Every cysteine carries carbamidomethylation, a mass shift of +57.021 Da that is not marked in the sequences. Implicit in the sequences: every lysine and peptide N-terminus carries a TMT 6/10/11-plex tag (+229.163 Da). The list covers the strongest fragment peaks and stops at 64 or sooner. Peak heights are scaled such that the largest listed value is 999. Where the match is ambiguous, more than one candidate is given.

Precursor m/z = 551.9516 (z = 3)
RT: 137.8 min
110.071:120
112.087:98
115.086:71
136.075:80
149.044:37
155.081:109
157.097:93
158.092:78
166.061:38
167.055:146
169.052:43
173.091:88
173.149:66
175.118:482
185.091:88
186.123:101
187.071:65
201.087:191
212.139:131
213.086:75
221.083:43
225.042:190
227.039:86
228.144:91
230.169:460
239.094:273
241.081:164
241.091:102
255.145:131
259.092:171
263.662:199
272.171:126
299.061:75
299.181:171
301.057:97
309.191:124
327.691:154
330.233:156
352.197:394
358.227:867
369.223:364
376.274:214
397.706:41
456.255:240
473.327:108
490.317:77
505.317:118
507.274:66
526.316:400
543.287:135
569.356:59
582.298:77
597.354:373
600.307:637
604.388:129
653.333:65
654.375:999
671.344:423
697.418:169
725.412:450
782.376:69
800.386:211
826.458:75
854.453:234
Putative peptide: QPAAGAEEAGSSPPR
Reliability: firm
Molecular formula: C66[13C]4H113N20[15N]O25 | Monoisotopic mass: 1652.8321 Da | Matched intensity: 71% | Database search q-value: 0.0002 | Protein's organism: Chlamydomonas reinhardtii | Observed mass: 1652.833 Da | Stretches of unproven order: P2-A3
Assignments:
110.071:120 [unknown]
112.087:98 [Imm-R-NH3]
115.086:71 [unknown]
136.075:80 [unknown]
149.044:37 [unknown]
155.081:109 [unknown]
157.097:93 [int SP-CO]
158.092:78 [y1-NH3]
166.061:38 [unknown]
167.055:146 [unknown]
169.052:43 [unknown]
173.091:88 [int AE-CO]
173.149:66 [unknown]
175.118:482 [y1]
185.091:88 [int SP]
186.123:101 [unknown]
187.071:65 [unknown]
201.087:191 [int AE]
212.139:131 [unknown]
213.086:75 [unknown]
221.083:43 [unknown]
225.042:190 [unknown]
227.039:86 [unknown]
228.144:91 [unknown]
230.169:460 [intact tag]
239.094:273 [unknown]
241.081:164 [int EE-H2O]
241.091:102 [unknown]
255.145:131 [y2-NH3]
259.092:171 [int EE]
263.662:199 [unknown]
272.171:126 [y2]
299.061:75 [unknown]
299.181:171 [unknown]
301.057:97 [unknown]
309.191:124 [unknown]
327.691:154 [unknown]
330.233:156 [a1]
352.197:394 [y3-NH3]
358.227:867 [b1]
369.223:364 [y3]
376.274:214 [unknown]
397.706:41 [unknown]
456.255:240 [y4]
473.327:108 [unknown]
490.317:77 [unknown]
505.317:118 [unknown]
507.274:66 [unknown]
526.316:400 [b3]
543.287:135 [y5]
569.356:59 [a4]
582.298:77 [y6-H2O]
597.354:373 [b4]
600.307:637 [y6]
604.388:129 [unknown]
653.333:65 [y7-H2O]
654.375:999 [b5]
671.344:423 [y7]
697.418:169 [a6]
725.412:450 [b6]
782.376:69 [y8-H2O]
800.386:211 [y8]
826.458:75 [a7]
854.453:234 [b7]

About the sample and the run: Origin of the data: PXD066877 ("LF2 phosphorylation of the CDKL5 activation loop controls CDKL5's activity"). The sample was taken from Chlamydomonas reinhardtii. The study asks how the kinase CDKL5 (LF5) is activated by LF2 and how its loss changes cilia in Chlamydomonas. Purified flagella from wild type and lf5 mutant cells, along with CDKL5 mutant and rescued strains, were compared by TMT-labelled proteomics and phosphoproteomics. Each run holds a TMT mix of several strains. Recorded for this sample: method: TMT 6-plex, Q Exactive Plus. The protease used was trypsin. The method of fragmentation was HCD.